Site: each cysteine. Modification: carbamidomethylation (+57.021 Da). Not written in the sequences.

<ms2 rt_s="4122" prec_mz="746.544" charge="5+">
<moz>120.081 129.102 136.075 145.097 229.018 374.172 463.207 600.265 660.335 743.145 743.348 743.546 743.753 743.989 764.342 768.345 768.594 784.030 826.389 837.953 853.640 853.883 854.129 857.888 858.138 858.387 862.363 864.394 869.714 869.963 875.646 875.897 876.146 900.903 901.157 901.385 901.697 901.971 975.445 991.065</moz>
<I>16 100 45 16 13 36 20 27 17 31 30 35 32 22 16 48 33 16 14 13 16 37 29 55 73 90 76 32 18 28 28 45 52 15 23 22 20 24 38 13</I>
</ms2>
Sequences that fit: {"KTAPFDSRFPNQNQTRNCWQNYLDFHRCQ": "probable, 90%"}
Modifications: only the fixed ones | Chemical formula: C161H234N52O48S2 | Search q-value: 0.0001 | Protein's organism: Homo sapiens | Observed mass: 3727.684 Da
Identified fragments: 120.08 = Imm-F, 136.08 = Imm-Y, 374.17 = y_5++, 463.21 = y_3, 600.27 = y_4, 660.34 = b_6, 743.15 = precursor-NH3^5, 743.35 = precursor-NH3^5 13C, 743.55 = precursor-NH3^5 13C2, 743.75 = precursor-NH3^5 13C3, 826.39 = b_20+++, 862.36 = y_6, 864.39 = b_21+++, 975.45 = y_7

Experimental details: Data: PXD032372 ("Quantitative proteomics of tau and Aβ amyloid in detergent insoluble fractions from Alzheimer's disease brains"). In terms of species, the sample is from Homo sapiens. The protease used was Lys-N. Recorded with HCD fragmentation (instrument: Orbitrap Eclipse).